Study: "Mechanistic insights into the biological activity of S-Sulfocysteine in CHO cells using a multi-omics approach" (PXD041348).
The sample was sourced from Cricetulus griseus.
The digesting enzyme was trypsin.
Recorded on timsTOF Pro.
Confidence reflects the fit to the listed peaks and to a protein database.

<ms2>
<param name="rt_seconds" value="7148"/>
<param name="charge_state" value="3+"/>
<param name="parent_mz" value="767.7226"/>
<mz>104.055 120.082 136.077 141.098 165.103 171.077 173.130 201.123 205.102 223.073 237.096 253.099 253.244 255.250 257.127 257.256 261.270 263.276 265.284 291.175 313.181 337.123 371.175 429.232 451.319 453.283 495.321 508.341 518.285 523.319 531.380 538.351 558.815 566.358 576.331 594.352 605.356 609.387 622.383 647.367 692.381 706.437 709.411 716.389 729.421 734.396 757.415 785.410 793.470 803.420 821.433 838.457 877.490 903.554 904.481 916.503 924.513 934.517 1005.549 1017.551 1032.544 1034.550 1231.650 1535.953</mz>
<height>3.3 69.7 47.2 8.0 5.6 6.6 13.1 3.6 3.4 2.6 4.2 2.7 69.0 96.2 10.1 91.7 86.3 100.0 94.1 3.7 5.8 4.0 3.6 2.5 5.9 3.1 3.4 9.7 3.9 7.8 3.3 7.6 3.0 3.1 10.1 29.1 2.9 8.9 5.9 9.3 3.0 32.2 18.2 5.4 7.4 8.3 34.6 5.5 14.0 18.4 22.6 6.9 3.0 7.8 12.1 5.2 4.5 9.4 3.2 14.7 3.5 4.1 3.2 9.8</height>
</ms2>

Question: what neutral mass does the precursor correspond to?
It is 2300.146 Da, since (m/z − 1.00728) × 3 gives that value.

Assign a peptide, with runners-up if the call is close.
(+304.21)-FAAYFQQGDMESNGK(+304.21)
ID confidence: confident
Close rivals: nothing close

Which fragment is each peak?
451.319 -> y1, 508.341 -> y2, 622.383 -> y3, 709.411 -> y4, 838.457 -> y5, 523.319 -> b2, 594.352 -> b3, 757.415 -> b4, 904.481 -> b5, 1032.544 -> b6, 605.356 -> y3-NH3, 692.381 -> y4-NH3, 821.433 -> y5-NH3, 495.321 -> a2, 566.358 -> a3, 729.421 -> a4, 120.082 -> imm. F, 136.077 -> imm. Y

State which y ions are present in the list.
y1, y2, y3, y4 and y5.